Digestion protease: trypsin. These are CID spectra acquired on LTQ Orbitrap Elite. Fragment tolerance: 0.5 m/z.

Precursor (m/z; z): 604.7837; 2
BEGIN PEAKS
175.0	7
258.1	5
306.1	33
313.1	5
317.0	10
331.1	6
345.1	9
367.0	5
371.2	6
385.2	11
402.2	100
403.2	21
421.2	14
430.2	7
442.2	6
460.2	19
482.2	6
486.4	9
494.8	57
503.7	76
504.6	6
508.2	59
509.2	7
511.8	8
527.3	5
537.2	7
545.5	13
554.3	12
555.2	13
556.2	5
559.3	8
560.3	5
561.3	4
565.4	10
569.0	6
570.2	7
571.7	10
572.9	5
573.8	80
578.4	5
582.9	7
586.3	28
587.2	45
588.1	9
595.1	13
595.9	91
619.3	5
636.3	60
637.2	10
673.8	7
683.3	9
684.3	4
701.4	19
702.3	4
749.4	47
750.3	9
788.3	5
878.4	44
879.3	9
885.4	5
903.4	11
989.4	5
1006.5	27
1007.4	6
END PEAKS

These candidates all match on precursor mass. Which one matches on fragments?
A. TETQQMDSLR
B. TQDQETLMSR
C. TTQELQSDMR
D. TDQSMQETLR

The answer is C.

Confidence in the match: 0.99
Annotation: y2 = 306.1; y3 = 421.2; y4 = 508.2; y5 = 636.3; y6 = 749.4; y7 = 878.4; y8 = 1006.5; y8(2+) = 503.7; y9(2+) = 554.3; b3 = 331.1; b4 = 460.2; b6 = 701.4; b7 = 788.3; b8 = 903.4; y5-17 = 619.3; y8-17 = 989.4; b3-18 = 313.1; b4-18 = 442.2; b5-18 = 555.2; b6-18 = 683.3; b8-18 = 885.4; precursor-18(2+) = 595.9; y4 M+1 = 509.2; y5 M+1 = 637.2; b6 M+1 = 702.3; y6 M+1 = 750.3; y7 M+1 = 879.3; y8 M+1 = 1007.4